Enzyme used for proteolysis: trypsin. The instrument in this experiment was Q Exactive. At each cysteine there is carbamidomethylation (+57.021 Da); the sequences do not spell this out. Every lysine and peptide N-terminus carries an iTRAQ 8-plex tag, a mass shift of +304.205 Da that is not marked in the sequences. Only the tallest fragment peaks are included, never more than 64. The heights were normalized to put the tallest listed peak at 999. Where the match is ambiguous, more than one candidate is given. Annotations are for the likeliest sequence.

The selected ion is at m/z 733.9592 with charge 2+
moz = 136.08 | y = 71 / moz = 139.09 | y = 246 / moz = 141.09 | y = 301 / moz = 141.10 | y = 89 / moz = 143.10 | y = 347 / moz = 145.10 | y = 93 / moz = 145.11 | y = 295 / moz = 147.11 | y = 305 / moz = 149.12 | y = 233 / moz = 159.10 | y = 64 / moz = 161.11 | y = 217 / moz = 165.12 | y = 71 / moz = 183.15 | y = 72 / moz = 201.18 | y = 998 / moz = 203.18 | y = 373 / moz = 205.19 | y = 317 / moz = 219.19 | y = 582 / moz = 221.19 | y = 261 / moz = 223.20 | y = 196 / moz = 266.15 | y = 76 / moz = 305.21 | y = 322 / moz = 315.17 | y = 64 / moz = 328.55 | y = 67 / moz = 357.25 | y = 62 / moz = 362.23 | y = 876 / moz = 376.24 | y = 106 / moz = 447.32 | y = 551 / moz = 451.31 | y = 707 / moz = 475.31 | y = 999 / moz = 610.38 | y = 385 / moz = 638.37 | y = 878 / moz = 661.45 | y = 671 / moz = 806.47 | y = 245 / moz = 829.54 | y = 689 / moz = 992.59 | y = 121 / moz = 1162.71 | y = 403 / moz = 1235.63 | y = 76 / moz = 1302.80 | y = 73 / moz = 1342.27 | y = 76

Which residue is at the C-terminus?
Lysine (K)

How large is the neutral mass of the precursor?
The calculation (m/z − 1.00728) × 2 returns 1465.904 Da.

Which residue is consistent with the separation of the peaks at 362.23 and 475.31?
The spacing comes out at 113.08. That corresponds to leucine or isoleucine (L/I), residue mass 113.08.

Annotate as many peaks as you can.
- 451.31: y1+ +K
- 661.45: y3+ +PL
- 829.54: y5+ +PA
- 992.59: y6+ +Y
- 362.23: b1+ +G
- 475.31: b2+ +L
- 638.37: b3+ +Y
- 806.47: b5+ +PA
- 447.32: a2+
- 610.38: a3+
- 266.15: int(PAP)
- 136.08: Imm-Y
- 305.21: whole tag

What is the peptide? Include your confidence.
- GLYPAPLK (confidence 95%)

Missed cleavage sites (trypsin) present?
Missed sites: 0.